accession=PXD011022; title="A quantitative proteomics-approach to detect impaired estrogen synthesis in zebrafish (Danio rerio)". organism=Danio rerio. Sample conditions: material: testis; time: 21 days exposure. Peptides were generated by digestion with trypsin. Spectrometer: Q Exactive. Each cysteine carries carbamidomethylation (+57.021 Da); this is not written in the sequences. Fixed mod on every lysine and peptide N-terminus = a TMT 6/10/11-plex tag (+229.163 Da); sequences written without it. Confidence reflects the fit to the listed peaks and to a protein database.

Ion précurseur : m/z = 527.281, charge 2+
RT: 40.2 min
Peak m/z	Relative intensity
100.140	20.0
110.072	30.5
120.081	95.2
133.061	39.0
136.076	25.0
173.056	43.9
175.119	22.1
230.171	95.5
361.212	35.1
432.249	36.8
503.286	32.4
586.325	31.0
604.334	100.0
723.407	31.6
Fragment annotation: 133.06 -> y1; 361.21 -> b1; 432.25 -> b2; 503.29 -> b3; 604.33 -> b4; 173.06 -> y2-NH3; 586.33 -> b4-H2O; 120.08 -> immonium F; 230.17 -> intact tag
Suggested sequence: MAATFIGN
Conf.: secure, 99%
Elemental formula: C44[13C]4H77N10[15N]O13S
Calculated mass: 1052.5528 Da
Matched intensity: 80%
Cleavages seen: 5 of 7
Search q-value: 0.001
Residues the ladder does not order: F5-G7